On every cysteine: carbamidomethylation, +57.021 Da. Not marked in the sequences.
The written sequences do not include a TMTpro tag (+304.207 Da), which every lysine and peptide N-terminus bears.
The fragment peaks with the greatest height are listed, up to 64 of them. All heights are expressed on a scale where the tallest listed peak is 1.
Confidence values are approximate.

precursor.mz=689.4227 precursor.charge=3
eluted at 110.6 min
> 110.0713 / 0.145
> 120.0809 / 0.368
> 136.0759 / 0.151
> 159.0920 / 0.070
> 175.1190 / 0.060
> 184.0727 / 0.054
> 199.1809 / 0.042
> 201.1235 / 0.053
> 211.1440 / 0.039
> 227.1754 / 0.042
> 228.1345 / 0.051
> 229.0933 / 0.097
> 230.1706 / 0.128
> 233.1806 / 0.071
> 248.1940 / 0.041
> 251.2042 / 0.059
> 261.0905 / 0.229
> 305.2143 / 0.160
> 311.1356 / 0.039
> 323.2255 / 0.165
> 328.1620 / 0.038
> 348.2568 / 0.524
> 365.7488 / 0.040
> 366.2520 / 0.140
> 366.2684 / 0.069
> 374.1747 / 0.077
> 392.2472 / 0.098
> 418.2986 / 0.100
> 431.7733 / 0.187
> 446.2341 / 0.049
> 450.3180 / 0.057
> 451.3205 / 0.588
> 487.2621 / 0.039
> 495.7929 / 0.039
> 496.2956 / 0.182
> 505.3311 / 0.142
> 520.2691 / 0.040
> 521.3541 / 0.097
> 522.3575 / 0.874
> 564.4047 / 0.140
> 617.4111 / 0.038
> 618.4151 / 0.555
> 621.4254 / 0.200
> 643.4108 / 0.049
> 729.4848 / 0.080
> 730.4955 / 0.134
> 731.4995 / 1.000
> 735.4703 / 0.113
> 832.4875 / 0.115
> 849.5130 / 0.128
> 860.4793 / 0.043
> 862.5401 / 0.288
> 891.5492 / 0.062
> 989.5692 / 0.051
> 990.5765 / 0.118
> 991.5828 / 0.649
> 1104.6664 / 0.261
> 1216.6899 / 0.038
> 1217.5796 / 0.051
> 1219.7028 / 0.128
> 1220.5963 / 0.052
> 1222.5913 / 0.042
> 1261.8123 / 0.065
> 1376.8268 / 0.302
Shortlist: {"TVLIMELINNVAK": "firm, 99%"}
PTMs: only the fixed ones
Precursor mass error: -0.2 ppm
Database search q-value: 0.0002
Observed mass: 2065.246 Da
Peak labels: y1 451.3205; y2 522.3575; y3 621.4254; y4 735.4703; y5 849.5130; b2 505.3311; b3 618.4151; b4 731.4995; b5 862.5401; b6 991.5828; b7 1104.6664; y5-17 832.4875; internal LI-28 199.1809; internal LI 227.1754; internal IN 228.1345; internal NN 229.0933; internal ME 261.0905; internal NNV 328.1620; internal IME 374.1747; internal LIME 487.2621; cleaved tag 305.2143

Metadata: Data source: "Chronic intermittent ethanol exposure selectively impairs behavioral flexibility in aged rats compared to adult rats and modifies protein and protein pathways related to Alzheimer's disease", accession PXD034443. Origin (species): Rattus norvegicus. The sample: material: hippocampus; time: young adult (8 weeks old at start); tmt mix: ethanol gavage and water gavage rats; fraction: 2. enzyme=trypsin. MS instrument: Q Exactive HF.